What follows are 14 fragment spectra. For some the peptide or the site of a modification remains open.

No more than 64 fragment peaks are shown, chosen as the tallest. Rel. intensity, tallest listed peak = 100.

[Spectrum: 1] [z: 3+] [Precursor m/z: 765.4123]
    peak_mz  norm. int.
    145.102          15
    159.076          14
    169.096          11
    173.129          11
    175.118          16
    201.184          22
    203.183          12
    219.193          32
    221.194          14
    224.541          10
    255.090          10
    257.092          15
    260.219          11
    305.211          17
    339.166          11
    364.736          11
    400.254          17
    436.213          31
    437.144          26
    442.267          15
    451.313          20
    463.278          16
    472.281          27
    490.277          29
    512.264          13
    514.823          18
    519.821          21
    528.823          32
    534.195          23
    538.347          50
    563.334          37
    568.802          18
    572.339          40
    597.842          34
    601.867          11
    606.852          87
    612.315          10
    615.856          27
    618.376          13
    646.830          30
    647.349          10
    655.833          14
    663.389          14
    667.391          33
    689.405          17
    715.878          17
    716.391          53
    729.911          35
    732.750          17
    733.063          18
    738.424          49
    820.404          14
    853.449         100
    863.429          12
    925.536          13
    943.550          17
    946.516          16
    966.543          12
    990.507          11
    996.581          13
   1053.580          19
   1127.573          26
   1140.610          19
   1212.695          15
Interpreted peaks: y5 = 853.449; y2 = 538.347; y4 = 738.424; b9-98(2+) = 572.339; b12-98(2+) = 729.911; y3 = 667.391; b8-98(2+) = 528.823; b7-98(2+) = 472.281; b10-98(2+) = 615.856; y1 = 451.313; y8 = 1140.610; y7 = 1053.580; b8-18(2+) = 568.802; b5-98(2+) = 400.254; cleaved tag = 305.211; parent-98(3+) = 732.750; b7-98 = 943.550; b10-18(2+) = 655.833; b7-18(2+) = 512.264; y6 = 966.543; b4-98(2+) = 364.736; b9-18(2+) = 612.315
Top hit: (+304.21)-RVVS(+79.97)AGSLSSLDAESK(+304.21)
Conf.: highly likely
Runners-up: (+304.21)-RVVSAGS(+79.97)LSSLDAESK(+304.21), less likely
Too few site-determining ions to place the modification firmly.
Formula: C80[13C]14H165N26[15N]2O35P

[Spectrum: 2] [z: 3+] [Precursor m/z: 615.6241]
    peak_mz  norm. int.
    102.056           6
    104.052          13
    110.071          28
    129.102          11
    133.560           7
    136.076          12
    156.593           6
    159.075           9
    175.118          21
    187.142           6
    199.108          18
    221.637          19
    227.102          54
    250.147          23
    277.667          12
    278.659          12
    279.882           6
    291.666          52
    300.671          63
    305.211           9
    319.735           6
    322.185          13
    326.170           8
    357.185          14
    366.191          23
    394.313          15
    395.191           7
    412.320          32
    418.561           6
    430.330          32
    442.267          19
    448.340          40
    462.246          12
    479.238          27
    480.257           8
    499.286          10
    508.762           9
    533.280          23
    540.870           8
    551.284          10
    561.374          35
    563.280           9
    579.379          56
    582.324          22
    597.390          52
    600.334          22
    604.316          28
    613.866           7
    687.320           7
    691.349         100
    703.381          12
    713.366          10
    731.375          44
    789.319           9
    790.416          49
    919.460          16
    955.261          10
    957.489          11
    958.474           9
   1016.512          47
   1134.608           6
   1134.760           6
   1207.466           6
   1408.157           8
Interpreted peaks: y7-98 = 691.349; b3(2+) = 300.671; internal-PE = 227.102; b3-18(2+) = 291.666; y8-98 = 790.416; y10-98 = 1016.512; b4 = 731.375; y6-98 = 604.316; Imm-H = 110.071; b6(2+) = 479.238; b4(2+) = 366.191; y5-98 = 533.280; b2(2+) = 250.147; b3-18 = 582.324; b3 = 600.334; y1 = 175.118; b1 = 442.267; b1(2+) = 221.637; internal-PE-28 = 199.108; y9-98 = 919.460; b4-18(2+) = 357.185; y2 = 322.185; Imm-M = 104.052; y4-98 = 462.246; a4 = 703.381; b2 = 499.286; b4-18 = 713.366; b8-18(2+) = 563.280; y10-98(2+) = 508.762; internal-GT = 159.075; y7 = 789.319; cleaved tag = 305.211; internal-PEV = 326.170; Imm-E = 102.056
Top hit: (+304.21)-HGTMPEVSAAAS(+79.97)FR
Conf.: highly likely
Formula: C69[13C]7H122N22[15N]O26PS

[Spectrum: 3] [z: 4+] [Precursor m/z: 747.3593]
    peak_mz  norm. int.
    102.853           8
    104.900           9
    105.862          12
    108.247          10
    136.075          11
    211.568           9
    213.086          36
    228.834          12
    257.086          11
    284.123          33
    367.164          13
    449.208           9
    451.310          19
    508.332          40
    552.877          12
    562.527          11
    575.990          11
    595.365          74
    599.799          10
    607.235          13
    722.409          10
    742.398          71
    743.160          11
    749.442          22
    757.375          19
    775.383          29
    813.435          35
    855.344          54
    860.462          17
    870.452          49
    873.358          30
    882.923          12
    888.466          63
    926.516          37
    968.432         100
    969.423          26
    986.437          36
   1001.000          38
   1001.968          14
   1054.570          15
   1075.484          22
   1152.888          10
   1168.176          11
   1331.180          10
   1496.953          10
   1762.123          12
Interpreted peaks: no assignments
Top hit: no reliable match

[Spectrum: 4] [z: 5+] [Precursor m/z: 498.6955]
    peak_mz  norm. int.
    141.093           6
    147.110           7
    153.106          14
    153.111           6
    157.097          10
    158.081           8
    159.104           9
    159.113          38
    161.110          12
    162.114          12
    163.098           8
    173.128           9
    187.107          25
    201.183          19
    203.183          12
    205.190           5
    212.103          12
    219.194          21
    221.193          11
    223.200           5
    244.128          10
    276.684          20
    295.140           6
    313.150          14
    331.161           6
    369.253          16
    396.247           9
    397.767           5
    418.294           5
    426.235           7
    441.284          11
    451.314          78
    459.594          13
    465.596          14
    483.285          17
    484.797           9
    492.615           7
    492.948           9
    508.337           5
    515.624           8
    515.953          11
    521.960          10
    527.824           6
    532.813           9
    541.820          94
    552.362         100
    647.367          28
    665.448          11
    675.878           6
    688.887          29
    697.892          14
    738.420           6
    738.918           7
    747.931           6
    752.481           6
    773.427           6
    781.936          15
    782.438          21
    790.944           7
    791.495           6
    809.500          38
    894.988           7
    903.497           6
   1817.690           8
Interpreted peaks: y2 = 552.362; b5(2+) = 541.820; y1 = 451.314; internal-VS-28 = 159.113; y5 = 809.500; b8-18(2+) = 688.887; b7(2+) = 647.367; internal-VS = 187.107; b10-17(2+) = 782.438; y2(2+) = 276.684; b1(2+) = 369.253; b10-18(2+) = 781.936; b8(2+) = 697.892; internal-PNT = 313.150; internal-NP = 212.103; y3 = 665.448; b3(2+) = 441.284; internal-VG = 157.097; internal-SVG = 244.128; y5-18(2+) = 396.247; b5-18(2+) = 532.813; b4(2+) = 484.797; b9-17(2+) = 738.918; b10(2+) = 790.944; internal-PNT-18 = 295.140; b9-18(2+) = 738.420; y5-18 = 791.495; internal-SVGS = 331.161; y4 = 752.481; b13-18(2+) = 903.497; b2(2+) = 397.767
Top hit: (+304.21)-K(+304.21)GSSNPNTVSVGSITK(+304.21) with an M+1 precursor
Conf.: almost certain
Formula: C86[13C]21H186N29[15N]3O34

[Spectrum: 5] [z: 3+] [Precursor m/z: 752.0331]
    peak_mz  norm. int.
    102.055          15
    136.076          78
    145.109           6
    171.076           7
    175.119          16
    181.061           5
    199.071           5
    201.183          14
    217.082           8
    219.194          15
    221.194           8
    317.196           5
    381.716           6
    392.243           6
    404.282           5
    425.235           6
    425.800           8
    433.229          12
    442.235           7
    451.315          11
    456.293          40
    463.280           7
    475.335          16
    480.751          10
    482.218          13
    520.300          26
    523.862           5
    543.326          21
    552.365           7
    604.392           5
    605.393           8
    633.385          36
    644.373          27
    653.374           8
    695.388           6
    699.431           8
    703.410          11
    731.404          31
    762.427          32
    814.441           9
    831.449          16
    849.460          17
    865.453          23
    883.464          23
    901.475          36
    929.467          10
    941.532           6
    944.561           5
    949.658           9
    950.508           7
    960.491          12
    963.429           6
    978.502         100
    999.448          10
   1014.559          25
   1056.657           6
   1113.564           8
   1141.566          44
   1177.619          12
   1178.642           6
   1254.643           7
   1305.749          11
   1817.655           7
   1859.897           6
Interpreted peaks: no assignments
Top hit: no peptide assigned

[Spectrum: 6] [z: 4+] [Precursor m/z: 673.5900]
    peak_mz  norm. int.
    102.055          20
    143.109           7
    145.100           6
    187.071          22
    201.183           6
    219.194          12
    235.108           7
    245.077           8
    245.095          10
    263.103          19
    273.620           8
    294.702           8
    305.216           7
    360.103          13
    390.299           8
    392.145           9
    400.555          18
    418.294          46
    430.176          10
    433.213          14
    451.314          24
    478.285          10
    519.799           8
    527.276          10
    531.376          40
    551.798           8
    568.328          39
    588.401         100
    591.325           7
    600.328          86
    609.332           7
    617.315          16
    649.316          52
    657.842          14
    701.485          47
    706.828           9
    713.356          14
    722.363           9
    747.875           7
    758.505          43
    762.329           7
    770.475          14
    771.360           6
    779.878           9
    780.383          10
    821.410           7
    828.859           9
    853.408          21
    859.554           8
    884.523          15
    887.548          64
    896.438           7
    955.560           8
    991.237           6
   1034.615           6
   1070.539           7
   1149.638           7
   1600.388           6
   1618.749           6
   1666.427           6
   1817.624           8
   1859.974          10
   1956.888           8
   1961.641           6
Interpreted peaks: b3 = 588.401; y8-98(2+) = 600.328; b6 = 887.548; y8(2+) = 649.316; b4 = 701.485; b1 = 418.294; b5 = 758.505; b2 = 531.376; y1 = 451.314; internal-GE = 187.071; y12-98(2+) = 853.408; Imm-E = 102.055; internal-FD = 263.103; y8-64(2+) = 617.315; y5-98 = 884.523; y4-98 = 770.475; y9-98(2+) = 657.842; y8(3+) = 433.213; internal-DED = 360.103; internal-PM(+15.99) = 245.095; y6(2+) = 527.276; y11-98(2+) isotope = 780.383; y6-98(2+) = 478.285; internal-PM(+15.99)AN = 430.176; y11-98(2+) = 779.878; y9(2+) = 706.828; y11(2+) = 828.859; y10-98(2+) = 722.363; internal-EFD = 392.145; internal-DE = 245.077; y6-98 = 955.560; a6 = 859.554; a1 = 390.299; y7-98(2+) = 551.798; internal-FD-28 = 235.108; cleaved tag = 305.216; b8 = 1149.638; b7 = 1034.615; y10(2+) = 771.360
Top hit: (+304.21)-LLGLGEFDEDPM(+15.99)ANS(+79.97)LHK(+304.21) with an M+1 precursor
Conf.: highly likely
Formula: C101[13C]14H185N28[15N]2O39PS

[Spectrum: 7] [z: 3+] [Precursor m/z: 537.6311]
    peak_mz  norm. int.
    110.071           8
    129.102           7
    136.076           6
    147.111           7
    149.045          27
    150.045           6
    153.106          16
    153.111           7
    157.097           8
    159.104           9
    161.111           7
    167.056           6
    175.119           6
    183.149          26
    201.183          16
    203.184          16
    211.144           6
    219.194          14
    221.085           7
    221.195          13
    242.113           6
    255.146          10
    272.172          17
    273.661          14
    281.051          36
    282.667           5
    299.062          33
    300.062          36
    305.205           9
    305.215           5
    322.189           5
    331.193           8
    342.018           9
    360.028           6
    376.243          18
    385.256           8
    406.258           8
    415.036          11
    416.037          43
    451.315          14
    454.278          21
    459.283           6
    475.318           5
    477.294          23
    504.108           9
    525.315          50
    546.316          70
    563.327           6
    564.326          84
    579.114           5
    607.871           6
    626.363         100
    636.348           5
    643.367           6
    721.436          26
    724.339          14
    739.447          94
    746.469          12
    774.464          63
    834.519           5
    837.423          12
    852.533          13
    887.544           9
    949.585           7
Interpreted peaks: y6-98 = 626.363; y7-98 = 739.447; b3 = 564.326; b3-18 = 546.316; b5 = 774.464; y5-98 = 525.315; internal-PI-28 = 183.149; b2 = 477.294; y4-98 = 454.278; y2 = 272.172; y6 = 724.339; y8-98 = 852.533; a5 = 746.469; y7 = 837.423; y2-17 = 255.146; b6 = 887.544; y3 = 385.256; b1 = 406.258; y9-98 = 949.585; internal-PI = 211.144; y1 = 175.119; b4-18 = 643.367; b2-18 = 459.283; cleaved tag = 305.215
Top hit: (+304.21)-TASPILTAS(+79.97)LPR
Conf.: almost certain
Formula: C61[13C]7H120N18[15N]O23P

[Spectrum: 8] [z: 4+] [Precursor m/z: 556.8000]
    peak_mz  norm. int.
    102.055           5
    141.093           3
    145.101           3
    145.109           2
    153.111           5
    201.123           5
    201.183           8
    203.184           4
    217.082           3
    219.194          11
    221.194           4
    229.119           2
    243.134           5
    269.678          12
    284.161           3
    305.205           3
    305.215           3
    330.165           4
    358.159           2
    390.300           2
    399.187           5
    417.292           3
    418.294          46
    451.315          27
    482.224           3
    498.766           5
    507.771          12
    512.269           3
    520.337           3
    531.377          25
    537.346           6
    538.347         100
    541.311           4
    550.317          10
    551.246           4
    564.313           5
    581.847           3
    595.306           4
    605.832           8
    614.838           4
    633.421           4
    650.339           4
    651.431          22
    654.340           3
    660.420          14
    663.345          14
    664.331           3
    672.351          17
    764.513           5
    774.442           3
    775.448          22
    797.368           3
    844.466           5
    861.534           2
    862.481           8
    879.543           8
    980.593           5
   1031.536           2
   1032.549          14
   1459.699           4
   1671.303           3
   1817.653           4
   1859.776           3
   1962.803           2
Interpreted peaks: no assignments
Top hit: unassigned

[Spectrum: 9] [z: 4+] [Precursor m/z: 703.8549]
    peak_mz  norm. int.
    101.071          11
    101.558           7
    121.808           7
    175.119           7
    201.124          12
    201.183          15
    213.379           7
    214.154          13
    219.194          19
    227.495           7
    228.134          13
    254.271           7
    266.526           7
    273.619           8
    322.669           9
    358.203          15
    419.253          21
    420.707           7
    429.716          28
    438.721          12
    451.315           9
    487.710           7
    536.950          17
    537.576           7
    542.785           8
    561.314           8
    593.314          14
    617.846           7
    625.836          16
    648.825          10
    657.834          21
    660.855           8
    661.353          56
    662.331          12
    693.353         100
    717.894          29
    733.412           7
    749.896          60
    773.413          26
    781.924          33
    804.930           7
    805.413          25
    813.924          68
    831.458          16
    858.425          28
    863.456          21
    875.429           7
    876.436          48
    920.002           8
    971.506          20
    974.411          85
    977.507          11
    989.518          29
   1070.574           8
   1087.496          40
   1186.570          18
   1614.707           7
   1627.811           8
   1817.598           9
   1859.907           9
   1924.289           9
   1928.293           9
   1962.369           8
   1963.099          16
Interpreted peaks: y9(2+) = 693.353; b6 = 974.411; y11(2+) = 813.924; y10(2+) = 749.896; y9-64(2+) = 661.353; b6-98 = 876.436; b7 = 1087.496; y11-64(2+) = 781.924; y10-64(2+) = 717.894; b7-98 = 989.518; y11-17(2+) = 805.413; y12(2+) = 863.456; y8(2+) = 657.834; b1 = 419.253; b8 = 1186.570; y8-64(2+) = 625.836; y12-64(2+) = 831.458; y7(2+) = 593.314; internal-VQ = 228.134; b4-98 = 662.331; Imm-Q = 101.071; y14(2+) = 977.507; y8-18(2+) = 648.825; y6(2+) = 542.785; y13(2+) = 920.002; y16(2+) = 1070.574; y7-64(2+) = 561.314; y11-18(2+) = 804.930; y1 = 175.119
Top hit: (+304.21)-NS(+79.97)SSVDLVQLAETSK(+304.21)ENM(+15.99)R
Conf.: about even
Runners-up: (+304.21)-NSS(+79.97)SVDLVQLAETSK(+304.21)ENM(+15.99)R, about even; (+304.21)-NSSS(+79.97)VDLVQLAETSK(+304.21)ENM(+15.99)R, less likely
Too few site-determining ions to place the modification firmly.

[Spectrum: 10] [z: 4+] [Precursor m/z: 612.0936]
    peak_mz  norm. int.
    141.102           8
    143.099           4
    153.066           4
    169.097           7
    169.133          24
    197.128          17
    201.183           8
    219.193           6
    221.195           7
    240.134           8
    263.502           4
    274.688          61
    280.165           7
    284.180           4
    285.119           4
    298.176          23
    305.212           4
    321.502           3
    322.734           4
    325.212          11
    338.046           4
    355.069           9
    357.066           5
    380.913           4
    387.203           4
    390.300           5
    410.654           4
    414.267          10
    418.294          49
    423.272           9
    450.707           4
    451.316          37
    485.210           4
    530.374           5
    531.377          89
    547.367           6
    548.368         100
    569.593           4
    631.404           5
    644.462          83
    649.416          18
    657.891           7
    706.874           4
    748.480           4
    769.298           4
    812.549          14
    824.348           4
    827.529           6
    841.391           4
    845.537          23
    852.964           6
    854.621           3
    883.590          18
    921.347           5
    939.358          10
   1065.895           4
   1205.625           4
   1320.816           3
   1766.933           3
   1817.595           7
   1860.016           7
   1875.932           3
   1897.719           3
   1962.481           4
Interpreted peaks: y2 = 548.368; b2 = 531.377; b3 = 644.462; y2(2+) = 274.688; b1 = 418.294; y1 = 451.316; internal-PV-28 = 169.133; y5 = 845.537; internal-TPV = 298.176; b6 = 883.590; y3 = 649.416; internal-PV = 197.128; b5 = 812.549; y3(2+) = 325.212; y5-18(2+) = 414.267; y5(2+) = 423.272; internal-PAA = 240.134; internal-PA-28 = 141.102; internal-PA = 169.097; internal-TPV-18 = 280.165; y5-18 = 827.529; a1 = 390.300; y3-18 = 631.404; internal-PAAF = 387.203; y4 = 748.480; cleaved tag = 305.212
Top hit: (+304.21)-IIIPAAFS(+79.97)NTSTPVTPK(+304.21)
Conf.: more likely than not
Runners-up: (+304.21)-IIIPAAFSNT(+79.97)STPVTPK(+304.21), less likely; (+304.21)-IIIPAAFSNTST(+79.97)PVTPK(+304.21), less likely; (+304.21)-IIIPAAFSNTS(+79.97)TPVTPK(+304.21), less likely
Too few site-determining ions to place the modification firmly.

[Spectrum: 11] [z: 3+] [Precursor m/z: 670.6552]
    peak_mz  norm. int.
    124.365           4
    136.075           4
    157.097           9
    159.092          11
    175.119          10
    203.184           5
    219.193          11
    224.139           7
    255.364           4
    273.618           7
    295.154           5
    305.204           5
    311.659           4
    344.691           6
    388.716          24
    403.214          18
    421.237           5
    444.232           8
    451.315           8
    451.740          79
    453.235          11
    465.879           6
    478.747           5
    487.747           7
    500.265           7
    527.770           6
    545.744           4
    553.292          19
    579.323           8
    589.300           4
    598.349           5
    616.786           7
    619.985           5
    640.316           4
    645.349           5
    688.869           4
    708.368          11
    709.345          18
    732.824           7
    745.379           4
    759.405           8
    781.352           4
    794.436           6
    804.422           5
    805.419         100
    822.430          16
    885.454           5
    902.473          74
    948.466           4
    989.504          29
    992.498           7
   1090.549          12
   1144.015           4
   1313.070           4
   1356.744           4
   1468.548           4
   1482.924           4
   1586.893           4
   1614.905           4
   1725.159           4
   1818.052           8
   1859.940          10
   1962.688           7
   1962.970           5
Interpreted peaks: y6 = 805.419; y7(2+) = 451.740; y7 = 902.473; y8 = 989.504; b2 = 553.292; b4-98 = 709.345; y6(2+) = 403.214; b5-98 = 822.430; y9 = 1090.549; y5 = 708.368; y1 = 175.119; y4 = 579.323; y7-17 = 885.454; Imm-Y = 136.075
Top hit: (+304.21)-M(+15.99)TSS(+79.97)ITSPPEQYLR
Conf.: about even
Runners-up: (+304.21)-M(+15.99)TS(+79.97)SITSPPEQYLR, less likely
Too few site-determining ions to place the modification firmly.

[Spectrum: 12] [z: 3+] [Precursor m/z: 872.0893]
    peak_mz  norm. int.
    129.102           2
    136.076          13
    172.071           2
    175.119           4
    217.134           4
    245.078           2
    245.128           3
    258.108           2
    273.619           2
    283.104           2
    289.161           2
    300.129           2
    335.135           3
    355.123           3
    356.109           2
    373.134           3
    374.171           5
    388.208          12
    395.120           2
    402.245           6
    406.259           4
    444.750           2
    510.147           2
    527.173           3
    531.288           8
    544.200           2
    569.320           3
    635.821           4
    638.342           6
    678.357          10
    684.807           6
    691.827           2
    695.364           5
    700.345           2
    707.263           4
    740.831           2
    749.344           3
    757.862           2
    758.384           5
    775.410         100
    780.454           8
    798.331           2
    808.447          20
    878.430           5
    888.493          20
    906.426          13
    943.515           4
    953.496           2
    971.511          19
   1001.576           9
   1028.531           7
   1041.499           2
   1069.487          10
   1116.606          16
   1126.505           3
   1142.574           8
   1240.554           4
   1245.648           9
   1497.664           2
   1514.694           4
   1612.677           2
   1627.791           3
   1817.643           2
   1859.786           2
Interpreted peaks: no assignments
Top hit: no reliable match

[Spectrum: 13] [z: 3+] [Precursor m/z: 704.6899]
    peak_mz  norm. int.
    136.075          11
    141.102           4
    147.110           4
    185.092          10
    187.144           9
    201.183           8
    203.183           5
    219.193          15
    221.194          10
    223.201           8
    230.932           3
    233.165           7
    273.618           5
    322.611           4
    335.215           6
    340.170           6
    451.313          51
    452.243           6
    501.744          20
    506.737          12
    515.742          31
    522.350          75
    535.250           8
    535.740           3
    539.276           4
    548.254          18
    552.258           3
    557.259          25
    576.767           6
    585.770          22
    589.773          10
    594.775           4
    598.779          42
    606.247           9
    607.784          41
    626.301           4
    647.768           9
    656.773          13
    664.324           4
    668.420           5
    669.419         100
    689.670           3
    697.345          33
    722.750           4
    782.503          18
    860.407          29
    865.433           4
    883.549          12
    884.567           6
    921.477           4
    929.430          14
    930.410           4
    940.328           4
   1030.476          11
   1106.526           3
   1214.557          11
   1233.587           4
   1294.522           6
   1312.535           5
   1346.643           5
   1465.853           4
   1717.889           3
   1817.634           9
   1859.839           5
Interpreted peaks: y3 = 669.419; y2 = 522.350; y1 = 451.313; b4 = 697.345; b5 = 860.407; y4 = 782.503; b6-98 = 929.430; y5 = 883.549; Imm-Y = 136.075; b7-98 = 1030.476; b1 = 452.243; y3(2+) = 335.215; y5 isotope = 884.567; b9-18 = 1312.535; b2 = 539.276
Top hit: (+304.21)-M(+15.99)SSAYS(+79.97)TTTLFAK(+304.21)
Conf.: more likely than not
Runners-up: (+304.21)-M(+15.99)SSAYST(+79.97)TTLFAK(+304.21), less likely
Too few site-determining ions to place the modification firmly.

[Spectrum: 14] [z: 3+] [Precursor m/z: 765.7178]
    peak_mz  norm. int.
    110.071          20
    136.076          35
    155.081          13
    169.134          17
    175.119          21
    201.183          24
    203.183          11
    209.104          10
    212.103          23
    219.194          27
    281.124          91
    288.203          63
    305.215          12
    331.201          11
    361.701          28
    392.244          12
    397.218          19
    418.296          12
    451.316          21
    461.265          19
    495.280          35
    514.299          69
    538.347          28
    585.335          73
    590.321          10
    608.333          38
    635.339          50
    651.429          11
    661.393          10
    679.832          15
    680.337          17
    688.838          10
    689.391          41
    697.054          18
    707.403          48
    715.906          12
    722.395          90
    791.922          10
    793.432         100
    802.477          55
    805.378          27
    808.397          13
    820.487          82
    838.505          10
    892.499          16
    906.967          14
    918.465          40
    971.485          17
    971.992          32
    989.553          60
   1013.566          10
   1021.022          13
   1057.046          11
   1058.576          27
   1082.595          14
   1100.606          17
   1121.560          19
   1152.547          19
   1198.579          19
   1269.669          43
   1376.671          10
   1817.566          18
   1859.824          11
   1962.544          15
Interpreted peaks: no assignments
Top hit: unidentified

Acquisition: Origin (species): Phaeodactylum tricornutum. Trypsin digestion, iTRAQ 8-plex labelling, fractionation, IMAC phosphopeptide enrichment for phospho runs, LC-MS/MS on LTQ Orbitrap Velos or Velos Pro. Instrument = LTQ Orbitrap Velos.